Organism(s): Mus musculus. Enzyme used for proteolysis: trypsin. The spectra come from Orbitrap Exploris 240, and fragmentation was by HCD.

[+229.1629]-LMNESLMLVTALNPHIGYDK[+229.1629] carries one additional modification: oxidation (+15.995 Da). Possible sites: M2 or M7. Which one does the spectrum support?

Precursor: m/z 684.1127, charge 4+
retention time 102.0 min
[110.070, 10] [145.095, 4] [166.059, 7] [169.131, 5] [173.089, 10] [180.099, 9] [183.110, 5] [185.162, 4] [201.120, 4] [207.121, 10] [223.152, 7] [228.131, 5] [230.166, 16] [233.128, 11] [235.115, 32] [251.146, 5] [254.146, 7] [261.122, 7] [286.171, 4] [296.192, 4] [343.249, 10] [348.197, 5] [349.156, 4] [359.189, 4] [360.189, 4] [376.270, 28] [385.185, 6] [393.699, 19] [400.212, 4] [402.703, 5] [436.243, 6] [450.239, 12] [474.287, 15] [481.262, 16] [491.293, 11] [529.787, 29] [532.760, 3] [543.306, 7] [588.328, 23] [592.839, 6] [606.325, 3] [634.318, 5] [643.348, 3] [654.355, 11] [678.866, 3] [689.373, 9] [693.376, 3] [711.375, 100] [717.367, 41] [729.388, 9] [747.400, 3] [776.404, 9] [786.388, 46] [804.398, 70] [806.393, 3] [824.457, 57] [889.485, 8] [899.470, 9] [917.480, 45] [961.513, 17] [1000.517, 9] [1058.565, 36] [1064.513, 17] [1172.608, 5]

The fragment evidence, b4 at 717.367, b5 at 804.398 and b6 at 917.480, agrees with M7 but not with M2. Localized to M7: [+229.1629]-LMNESLM[+15.9949]LVTALNPHIGYDK[+229.1629].

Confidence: 99%
Peaks accounted for:
376.270	y1
491.293	y2
654.355	y3
711.375	y4
824.457	y5
961.513	y6
481.262	y6²⁺
1058.565	y7
529.787	y7²⁺
1172.608	y8
643.348	y9²⁺
678.866	y10²⁺
729.388	y11²⁺
606.325	y14³⁺
343.249	b1
474.287	b2
588.328	b3
717.367	b4
804.398	b5
917.480	b6
1064.513	b7
1000.517	y16-NH3²⁺
786.388	b5-H2O
899.470	b6-H2O
689.373	a4
776.404	a5
889.485	a6
145.095	internal TA-CO
173.089	internal TA
183.110	internal SL-H2O
201.120	internal SL
207.121	internal PH-CO
223.152	internal HI-CO
228.131	internal LN
233.128	internal LM[+15.9949]-CO
235.115	internal PH
251.146	internal HI
261.122	internal LM[+15.9949]
286.171	internal TAL
348.197	internal PHI
349.156	internal NPH
360.189	internal M[+15.9949]LV
400.212	internal TALN
110.070	H immonium
230.166	cleaved tag